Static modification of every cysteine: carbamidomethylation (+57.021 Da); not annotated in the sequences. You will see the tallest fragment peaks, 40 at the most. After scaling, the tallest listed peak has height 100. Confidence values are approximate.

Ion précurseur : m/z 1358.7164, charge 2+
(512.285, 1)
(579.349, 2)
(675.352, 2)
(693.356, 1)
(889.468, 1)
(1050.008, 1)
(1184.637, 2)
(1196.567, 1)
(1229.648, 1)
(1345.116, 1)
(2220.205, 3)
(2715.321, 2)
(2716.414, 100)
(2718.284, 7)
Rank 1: VYSFPVPVLSTVPENPVSGQPFEVK (confidence 0.60); else other (confidence 0.40)
Fragment annotation:
(512.285, 1) ?
(579.349, 2) ?
(675.352, 2) b6-H2O
(693.356, 1) b6
(889.468, 1) b8
(1050.008, 1) ?
(1184.637, 2) ?
(1196.567, 1) ?
(1229.648, 1) ?
(1345.116, 1) ?
(2220.205, 3) y21
(2715.321, 2) ?
(2716.414, 100) parent
(2718.284, 7) ?

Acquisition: Cleavage enzyme: trypsin. Spectra were acquired on timsTOF Pro.